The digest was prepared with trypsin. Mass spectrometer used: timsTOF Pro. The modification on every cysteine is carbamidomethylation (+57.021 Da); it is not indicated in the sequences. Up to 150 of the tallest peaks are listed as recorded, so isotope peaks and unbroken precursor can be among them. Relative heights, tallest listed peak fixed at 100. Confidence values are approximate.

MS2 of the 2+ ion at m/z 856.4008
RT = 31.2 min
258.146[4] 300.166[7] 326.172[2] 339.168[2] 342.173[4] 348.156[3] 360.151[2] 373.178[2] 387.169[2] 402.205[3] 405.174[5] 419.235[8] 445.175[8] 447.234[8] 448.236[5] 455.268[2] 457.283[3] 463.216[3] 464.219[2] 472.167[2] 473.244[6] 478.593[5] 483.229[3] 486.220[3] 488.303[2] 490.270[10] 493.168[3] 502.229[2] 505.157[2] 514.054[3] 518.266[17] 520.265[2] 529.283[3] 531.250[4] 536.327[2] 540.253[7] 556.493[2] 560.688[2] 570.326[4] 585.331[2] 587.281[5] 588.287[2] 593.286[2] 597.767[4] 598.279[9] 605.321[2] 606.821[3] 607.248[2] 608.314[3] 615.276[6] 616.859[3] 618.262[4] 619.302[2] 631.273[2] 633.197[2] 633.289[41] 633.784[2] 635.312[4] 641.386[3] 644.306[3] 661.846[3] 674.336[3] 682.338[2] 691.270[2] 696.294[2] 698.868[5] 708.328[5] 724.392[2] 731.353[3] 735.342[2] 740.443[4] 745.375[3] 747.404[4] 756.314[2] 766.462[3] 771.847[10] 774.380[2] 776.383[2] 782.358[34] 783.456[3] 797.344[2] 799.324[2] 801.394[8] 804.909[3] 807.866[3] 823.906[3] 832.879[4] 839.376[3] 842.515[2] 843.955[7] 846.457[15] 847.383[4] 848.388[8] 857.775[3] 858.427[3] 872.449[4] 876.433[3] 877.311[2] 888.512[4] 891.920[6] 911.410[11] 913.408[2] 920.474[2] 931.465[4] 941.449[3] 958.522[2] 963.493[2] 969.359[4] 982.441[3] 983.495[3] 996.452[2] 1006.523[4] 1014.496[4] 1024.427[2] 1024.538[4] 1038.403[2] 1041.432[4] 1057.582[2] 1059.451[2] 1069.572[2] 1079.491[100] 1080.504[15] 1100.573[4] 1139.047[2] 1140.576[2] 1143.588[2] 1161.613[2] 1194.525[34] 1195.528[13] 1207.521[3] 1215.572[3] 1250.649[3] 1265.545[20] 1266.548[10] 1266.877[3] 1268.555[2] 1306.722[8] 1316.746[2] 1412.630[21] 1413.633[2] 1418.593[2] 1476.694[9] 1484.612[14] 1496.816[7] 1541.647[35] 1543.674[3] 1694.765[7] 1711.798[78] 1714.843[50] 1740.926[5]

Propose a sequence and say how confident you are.
GIEFADPAEYDDIEK 90%

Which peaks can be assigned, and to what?
y(9) at 1079.49, b(6) at 633.29, y(13) at 1541.65, y(10) at 1194.53, y(6) at 782.36, y(12) at 1412.63, y(11) at 1265.55, b(5) at 518.27, y(10) M+1 at 1195.53, y(7) at 911.41, a(5) at 490.27, y(11) M+1 at 1266.55, b(4) at 447.23, b(8) at 801.39, y(9)^2 at 540.25, b(6)-18 at 615.28, b(4) M+1 at 448.24, precursor-18^2 at 847.38, y(2)-18 at 258.15, y(10)^2 at 597.77, y(9)-18^2 at 531.25, y(8) at 982.44, EFA internal at 348.16, y(12) M+1 at 1413.63, b(13)-18 at 1418.59, y(5) at 619.30

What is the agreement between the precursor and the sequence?
The calculated m/z equals 856.3885; accordingly, the error equals +14.4 ppm.